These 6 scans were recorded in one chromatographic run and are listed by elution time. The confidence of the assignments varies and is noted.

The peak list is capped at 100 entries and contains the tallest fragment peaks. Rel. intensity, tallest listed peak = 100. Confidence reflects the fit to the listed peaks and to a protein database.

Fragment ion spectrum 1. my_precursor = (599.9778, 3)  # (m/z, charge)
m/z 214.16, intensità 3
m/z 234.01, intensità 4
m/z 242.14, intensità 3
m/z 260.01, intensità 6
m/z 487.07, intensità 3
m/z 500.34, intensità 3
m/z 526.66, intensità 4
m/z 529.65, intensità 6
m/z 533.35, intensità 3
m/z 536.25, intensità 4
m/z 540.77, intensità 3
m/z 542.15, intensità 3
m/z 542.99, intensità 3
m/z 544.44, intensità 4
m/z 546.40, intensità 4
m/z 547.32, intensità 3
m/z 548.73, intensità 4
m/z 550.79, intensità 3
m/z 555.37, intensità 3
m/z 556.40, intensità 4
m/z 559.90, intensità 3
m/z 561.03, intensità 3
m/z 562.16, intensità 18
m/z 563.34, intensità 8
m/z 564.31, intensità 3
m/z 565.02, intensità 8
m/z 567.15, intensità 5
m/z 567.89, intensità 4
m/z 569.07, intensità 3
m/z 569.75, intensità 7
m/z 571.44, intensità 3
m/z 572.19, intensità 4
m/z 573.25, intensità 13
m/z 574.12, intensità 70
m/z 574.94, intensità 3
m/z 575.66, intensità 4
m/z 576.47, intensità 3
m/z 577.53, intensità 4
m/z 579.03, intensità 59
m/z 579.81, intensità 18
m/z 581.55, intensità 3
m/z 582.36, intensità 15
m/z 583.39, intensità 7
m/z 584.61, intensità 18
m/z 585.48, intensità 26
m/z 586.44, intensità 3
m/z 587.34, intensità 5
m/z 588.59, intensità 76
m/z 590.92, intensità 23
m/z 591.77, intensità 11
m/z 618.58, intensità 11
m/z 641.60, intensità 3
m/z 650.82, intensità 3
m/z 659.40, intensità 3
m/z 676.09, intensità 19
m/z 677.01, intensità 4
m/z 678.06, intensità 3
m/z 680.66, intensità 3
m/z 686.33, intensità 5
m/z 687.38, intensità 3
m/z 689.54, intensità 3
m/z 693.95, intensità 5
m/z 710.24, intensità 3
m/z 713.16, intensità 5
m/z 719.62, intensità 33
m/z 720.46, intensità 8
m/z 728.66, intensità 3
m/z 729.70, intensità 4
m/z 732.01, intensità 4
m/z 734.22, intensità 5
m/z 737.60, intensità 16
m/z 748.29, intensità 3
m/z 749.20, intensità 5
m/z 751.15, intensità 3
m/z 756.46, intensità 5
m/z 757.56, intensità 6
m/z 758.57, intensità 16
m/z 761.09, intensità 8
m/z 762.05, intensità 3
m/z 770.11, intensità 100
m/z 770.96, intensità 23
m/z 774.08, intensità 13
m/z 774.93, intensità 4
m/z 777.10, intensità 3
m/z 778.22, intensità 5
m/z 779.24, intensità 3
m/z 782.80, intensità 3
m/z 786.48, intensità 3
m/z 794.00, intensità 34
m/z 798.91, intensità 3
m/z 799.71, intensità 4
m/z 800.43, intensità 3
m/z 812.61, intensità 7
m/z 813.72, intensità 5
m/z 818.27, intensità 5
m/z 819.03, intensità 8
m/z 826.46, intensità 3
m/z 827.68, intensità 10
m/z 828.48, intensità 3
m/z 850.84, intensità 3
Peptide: [Carbamidomethyl]-SDTSDIPLLLSHVESK
Estimated confidence: fair
Alternative assignments: SD[Carbamidomethyl]TSDIPLLLSHVESK (speculative)
Matched peaks for the leading candidate: 686.33 is y6+, 562.16 is y10++, 618.58 is y11++, 719.62 is y13++, 770.11 is y14++, 827.68 is y15++, 260.01 is b2+, 582.36 is y5-NH3+, 761.09 is y14-H2O++, 774.08 is b14-H2O++, 676.09 is y12++ or b6+, 583.39 is y5-NH3+ iso1

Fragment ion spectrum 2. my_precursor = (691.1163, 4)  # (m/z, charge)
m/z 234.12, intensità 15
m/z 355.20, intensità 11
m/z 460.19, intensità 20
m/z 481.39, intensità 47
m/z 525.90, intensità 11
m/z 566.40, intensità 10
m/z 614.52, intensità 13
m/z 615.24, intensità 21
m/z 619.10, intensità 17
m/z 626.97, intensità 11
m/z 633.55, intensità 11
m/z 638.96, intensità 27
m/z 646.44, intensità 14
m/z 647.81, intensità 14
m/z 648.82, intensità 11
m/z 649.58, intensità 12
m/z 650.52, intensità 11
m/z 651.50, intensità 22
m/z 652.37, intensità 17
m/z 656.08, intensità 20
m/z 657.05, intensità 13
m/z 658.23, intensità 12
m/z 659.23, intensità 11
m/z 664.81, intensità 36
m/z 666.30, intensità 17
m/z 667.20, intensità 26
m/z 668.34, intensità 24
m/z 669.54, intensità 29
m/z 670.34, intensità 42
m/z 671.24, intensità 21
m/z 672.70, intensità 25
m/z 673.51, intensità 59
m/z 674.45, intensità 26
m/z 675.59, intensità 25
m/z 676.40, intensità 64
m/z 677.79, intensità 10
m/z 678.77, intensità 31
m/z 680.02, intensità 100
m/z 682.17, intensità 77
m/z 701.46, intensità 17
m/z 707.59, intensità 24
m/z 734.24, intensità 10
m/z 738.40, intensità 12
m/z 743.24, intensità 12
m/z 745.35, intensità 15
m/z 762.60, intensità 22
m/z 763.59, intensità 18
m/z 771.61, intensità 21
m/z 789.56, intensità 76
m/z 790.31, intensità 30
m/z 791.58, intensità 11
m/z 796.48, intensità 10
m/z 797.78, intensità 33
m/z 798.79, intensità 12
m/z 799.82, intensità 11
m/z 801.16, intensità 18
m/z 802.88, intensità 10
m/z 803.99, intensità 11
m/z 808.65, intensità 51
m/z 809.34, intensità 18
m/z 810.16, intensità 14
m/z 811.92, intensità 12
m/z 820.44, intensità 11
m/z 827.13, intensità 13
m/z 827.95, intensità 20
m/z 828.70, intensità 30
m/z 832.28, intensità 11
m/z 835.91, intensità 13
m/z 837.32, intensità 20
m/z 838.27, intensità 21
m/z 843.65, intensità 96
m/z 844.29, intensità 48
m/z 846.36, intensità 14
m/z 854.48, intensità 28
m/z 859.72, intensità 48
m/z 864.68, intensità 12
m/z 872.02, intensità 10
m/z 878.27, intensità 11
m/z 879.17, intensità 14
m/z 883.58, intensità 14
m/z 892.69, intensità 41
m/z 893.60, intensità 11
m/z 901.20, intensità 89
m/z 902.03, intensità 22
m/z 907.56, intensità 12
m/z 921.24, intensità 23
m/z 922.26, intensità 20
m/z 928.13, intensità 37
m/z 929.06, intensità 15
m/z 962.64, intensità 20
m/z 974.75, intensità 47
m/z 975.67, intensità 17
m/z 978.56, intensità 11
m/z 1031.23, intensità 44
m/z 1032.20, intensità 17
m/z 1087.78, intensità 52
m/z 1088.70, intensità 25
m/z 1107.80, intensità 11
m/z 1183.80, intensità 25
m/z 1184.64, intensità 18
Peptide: [Carbamidomethyl]-KPLPEADVAEIQHAEDFLIKPESK
Estimated confidence: tentative
Alternative assignments: KPLPE[Carbamidomethyl]ADVAEIQHAEDFLIKPESK (speculative)
Matched peaks for the leading candidate: 234.12 is y2+, 460.19 is y4+, 701.46 is y6+, 481.39 is y8++, 707.59 is y12++, 771.61 is y13++, 827.95 is y14++, 892.69 is y15++, 928.13 is y16++, 1183.80 is y21++, 789.56 is y21+++, 859.72 is y23+++, 808.65 is b7+, 907.56 is b8+, 978.56 is b9+, 901.20 is b16++, 974.75 is b17++, 1031.23 is b18++, 1087.78 is b19++, 843.65 is b15++ or b22+++

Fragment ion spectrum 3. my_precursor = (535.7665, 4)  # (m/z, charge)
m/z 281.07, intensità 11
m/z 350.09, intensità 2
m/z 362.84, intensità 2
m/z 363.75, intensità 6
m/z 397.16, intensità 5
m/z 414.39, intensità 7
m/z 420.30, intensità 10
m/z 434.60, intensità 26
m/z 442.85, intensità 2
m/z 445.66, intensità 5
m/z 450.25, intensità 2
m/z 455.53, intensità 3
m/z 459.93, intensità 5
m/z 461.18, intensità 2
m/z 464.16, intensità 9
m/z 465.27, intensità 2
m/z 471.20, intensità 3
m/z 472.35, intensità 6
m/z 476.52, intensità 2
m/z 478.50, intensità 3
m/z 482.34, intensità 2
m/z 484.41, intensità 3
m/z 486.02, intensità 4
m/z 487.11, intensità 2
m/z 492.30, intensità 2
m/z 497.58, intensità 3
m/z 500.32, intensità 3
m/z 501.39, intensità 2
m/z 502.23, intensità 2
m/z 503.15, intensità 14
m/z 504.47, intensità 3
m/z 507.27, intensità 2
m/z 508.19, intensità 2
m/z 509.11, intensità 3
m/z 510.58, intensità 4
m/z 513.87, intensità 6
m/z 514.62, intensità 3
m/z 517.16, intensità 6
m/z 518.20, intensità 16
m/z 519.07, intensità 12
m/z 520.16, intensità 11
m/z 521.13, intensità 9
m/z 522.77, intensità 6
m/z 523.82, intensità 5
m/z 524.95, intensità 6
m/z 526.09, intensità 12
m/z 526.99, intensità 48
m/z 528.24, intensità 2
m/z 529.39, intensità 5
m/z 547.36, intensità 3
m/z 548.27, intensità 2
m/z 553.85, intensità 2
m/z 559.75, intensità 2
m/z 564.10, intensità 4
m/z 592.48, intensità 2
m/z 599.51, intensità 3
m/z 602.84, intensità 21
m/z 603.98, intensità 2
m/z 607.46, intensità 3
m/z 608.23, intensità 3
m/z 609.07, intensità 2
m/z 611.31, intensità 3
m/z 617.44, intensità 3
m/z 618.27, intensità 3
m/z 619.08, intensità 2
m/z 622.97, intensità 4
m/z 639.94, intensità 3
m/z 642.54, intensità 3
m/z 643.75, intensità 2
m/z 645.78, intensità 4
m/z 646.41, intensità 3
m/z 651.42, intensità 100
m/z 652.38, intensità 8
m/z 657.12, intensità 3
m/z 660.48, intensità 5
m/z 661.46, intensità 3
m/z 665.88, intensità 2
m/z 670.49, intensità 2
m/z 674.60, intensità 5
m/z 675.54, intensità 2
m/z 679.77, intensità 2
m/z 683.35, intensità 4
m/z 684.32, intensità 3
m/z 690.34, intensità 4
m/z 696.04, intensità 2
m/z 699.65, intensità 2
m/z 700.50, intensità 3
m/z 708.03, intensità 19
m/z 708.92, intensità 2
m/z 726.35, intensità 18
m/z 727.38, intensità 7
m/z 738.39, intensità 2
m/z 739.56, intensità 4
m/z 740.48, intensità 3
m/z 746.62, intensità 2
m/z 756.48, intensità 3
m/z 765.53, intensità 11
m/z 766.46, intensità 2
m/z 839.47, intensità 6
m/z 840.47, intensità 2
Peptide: HVINFDLPSDIEEYVH[Carbamidomethyl]R
Estimated confidence: tentative
Alternative assignments: HVINFDLPSDIEE[Carbamidomethyl]YVHR (speculative); HVINFDLPSDIE[Carbamidomethyl]EYVHR (speculative)
Matched peaks for the leading candidate: 602.84 is y9++, 651.42 is y10++, 434.60 is y10+++, 708.03 is y11++, 765.53 is y12++, 464.16 is b4+, 611.31 is b5+, 726.35 is b6+, 839.47 is b7+, 420.30 is b7++, 465.27 is b4+ iso1, 727.38 is b6+ iso1, 840.47 is b7+ iso1

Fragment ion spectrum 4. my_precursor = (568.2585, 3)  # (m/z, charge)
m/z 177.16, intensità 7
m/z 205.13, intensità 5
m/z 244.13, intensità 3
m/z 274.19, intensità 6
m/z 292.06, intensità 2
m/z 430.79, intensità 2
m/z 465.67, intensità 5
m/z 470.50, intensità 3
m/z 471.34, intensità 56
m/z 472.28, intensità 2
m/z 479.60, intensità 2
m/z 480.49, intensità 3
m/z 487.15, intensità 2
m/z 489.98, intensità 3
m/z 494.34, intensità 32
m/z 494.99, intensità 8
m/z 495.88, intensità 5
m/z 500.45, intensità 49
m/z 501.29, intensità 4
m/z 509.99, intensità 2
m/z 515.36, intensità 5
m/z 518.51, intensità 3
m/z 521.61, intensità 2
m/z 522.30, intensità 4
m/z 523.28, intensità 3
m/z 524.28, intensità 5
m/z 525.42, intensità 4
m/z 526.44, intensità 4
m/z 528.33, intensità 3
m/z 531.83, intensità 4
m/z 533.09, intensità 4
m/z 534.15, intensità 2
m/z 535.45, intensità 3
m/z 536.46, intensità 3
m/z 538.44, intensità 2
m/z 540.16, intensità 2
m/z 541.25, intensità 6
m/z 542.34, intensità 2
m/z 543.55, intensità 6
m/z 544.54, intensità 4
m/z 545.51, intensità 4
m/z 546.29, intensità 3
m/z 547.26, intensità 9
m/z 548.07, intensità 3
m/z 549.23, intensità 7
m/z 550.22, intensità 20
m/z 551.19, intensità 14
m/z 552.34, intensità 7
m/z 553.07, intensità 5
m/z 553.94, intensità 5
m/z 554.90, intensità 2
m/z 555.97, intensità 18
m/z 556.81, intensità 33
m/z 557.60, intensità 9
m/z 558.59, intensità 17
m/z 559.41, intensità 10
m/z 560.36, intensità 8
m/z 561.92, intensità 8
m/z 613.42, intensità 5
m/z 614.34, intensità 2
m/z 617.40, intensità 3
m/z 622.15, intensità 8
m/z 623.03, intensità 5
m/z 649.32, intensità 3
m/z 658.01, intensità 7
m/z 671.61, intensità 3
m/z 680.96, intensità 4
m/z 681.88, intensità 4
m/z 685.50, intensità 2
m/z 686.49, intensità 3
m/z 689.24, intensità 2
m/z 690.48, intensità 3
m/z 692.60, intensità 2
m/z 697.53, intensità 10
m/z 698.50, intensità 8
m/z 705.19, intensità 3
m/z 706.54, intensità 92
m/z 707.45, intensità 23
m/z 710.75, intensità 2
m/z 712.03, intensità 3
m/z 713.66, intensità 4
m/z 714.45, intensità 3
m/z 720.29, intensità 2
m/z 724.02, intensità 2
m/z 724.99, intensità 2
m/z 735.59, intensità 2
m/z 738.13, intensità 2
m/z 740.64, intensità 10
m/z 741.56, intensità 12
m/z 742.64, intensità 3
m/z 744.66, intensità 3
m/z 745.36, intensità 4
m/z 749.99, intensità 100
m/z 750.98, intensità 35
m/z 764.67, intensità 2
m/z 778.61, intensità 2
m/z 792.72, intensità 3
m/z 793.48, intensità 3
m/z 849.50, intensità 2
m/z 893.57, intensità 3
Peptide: GFSPADVFVQWQQR and a calcium ion in place of two protons (+37.947 Da), position not fixed by the fragments
Estimated confidence: good
Matched peaks: 617.40 is y4+, 745.36 is y5+, 622.15 is y9++, 706.54 is y11++, 749.99 is y12++, 205.13 is b2+, 292.06 is b3+, 697.53 is y11-H2O++

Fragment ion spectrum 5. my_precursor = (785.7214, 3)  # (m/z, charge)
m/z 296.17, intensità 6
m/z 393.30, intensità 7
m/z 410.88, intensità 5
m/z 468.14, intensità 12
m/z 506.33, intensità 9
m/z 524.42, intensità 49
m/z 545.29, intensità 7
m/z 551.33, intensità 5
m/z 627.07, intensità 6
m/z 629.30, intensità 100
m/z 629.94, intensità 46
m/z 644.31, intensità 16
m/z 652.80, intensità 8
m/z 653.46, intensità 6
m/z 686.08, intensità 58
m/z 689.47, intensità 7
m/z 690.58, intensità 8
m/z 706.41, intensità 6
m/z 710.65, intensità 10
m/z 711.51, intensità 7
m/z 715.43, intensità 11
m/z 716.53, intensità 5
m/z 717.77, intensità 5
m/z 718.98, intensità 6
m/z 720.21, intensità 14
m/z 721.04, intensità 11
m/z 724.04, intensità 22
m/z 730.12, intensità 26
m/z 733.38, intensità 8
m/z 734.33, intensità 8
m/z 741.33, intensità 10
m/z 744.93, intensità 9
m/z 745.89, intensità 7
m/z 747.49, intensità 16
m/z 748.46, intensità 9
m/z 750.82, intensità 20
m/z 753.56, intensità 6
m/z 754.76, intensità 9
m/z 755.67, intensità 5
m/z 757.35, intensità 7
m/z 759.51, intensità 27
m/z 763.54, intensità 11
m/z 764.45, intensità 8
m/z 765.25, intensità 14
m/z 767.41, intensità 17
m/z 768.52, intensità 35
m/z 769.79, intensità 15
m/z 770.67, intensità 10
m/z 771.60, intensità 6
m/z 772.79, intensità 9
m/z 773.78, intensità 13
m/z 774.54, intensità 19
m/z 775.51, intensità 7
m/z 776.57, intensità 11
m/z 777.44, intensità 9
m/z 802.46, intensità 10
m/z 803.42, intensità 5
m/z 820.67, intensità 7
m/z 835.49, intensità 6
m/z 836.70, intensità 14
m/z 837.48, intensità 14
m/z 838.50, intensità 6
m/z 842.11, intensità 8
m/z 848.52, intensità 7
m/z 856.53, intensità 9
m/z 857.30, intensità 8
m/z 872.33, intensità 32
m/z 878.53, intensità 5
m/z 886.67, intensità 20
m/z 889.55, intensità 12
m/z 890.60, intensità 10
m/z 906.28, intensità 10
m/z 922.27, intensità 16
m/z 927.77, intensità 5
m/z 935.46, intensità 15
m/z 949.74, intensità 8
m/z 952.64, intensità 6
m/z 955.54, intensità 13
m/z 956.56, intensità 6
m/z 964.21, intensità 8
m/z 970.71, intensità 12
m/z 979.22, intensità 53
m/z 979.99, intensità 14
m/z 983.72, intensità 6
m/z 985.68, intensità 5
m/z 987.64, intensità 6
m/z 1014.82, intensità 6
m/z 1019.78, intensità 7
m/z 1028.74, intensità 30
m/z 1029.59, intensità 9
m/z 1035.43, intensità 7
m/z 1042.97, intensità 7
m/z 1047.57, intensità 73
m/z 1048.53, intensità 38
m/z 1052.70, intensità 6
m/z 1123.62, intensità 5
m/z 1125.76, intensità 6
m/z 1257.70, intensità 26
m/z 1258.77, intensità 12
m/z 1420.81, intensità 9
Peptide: not identified

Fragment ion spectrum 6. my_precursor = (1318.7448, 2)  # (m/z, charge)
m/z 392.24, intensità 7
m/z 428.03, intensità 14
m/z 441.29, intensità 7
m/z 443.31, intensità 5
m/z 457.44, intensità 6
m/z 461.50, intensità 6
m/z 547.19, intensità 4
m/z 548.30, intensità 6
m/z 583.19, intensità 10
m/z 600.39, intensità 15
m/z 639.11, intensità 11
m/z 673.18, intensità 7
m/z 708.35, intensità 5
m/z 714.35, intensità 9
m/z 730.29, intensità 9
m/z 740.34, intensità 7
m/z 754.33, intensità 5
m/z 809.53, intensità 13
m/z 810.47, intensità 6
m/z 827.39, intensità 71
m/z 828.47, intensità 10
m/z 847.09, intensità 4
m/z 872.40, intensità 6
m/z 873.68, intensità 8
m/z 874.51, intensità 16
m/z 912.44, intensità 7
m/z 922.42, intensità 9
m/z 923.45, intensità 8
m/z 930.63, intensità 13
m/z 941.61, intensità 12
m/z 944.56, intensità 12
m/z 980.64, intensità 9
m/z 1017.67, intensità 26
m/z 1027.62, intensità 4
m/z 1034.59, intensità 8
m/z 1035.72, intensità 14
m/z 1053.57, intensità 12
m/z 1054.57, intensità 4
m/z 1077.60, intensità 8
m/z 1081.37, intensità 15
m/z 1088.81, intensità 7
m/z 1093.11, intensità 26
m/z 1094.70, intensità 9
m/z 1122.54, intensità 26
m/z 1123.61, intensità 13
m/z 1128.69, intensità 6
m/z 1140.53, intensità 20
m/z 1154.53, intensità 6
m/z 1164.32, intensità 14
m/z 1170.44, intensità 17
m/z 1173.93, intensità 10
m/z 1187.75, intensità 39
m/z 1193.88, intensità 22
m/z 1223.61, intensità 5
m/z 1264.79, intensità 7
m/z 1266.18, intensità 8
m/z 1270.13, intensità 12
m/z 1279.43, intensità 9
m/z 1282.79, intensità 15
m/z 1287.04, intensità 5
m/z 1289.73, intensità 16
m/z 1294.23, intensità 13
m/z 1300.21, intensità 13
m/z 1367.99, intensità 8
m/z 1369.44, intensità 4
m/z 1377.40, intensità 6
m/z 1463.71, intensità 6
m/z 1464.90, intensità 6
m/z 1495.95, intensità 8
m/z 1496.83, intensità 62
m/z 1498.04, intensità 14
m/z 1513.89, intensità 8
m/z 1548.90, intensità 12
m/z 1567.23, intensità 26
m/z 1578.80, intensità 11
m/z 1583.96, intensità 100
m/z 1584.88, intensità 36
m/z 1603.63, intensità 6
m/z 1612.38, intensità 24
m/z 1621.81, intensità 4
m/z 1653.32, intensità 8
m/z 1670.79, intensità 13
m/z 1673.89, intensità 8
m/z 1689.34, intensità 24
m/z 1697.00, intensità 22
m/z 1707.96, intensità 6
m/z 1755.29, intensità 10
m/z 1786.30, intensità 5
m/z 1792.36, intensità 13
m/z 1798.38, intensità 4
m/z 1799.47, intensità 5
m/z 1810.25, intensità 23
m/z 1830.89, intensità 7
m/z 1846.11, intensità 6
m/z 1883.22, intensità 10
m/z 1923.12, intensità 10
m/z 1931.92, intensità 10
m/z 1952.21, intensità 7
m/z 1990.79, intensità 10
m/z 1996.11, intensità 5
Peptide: [Carbamidomethyl]-DQAVENILLSPLVVASSLGLVSLGGK
Estimated confidence: speculative
Alternative assignments: DQAVE[Carbamidomethyl]NILLSPLVVASSLGLVSLGGK (speculative); D[Carbamidomethyl]QAVENILLSPLVVASSLGLVSLGGK (speculative)
Matched peaks for the leading candidate: 930.63 is y10+, 1017.67 is y11+, 1187.75 is y13+, 1496.83 is y16+, 1583.96 is y17+, 1697.00 is y18+, 1810.25 is y19+, 1923.12 is y20+, 600.39 is b5+, 714.35 is b6+, 827.39 is b7+, 1053.57 is b9+, 1140.53 is b10+, 1548.90 is b14+, 583.19 is b5-NH3+, 809.53 is b7-H2O+, 922.42 is b8-H2O+, 1035.72 is b9-H2O+, 1122.54 is b10-H2O+, 828.47 is b7+ iso1, 1054.57 is b9+ iso1, 1584.88 is y17+ iso1

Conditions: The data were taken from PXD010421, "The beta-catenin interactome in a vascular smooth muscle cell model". Organism: Rattus norvegicus. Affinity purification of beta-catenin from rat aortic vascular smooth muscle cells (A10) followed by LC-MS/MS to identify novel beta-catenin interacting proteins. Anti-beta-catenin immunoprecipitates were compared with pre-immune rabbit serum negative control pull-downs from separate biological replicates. Sample conditions: strain: A10 (ATCC CRL-1476); material: aortic vascular smooth muscle cells; medium: high glucose DMEM with 10% fetal bovine serum; treatment: rabbit serum control pull-down; extract: immunoprecipitate eluate. The protease used was trypsin. Data were collected with CID fragmentation on LTQ Orbitrap Elite. Fragment m/z values are accurate only to about 0.5.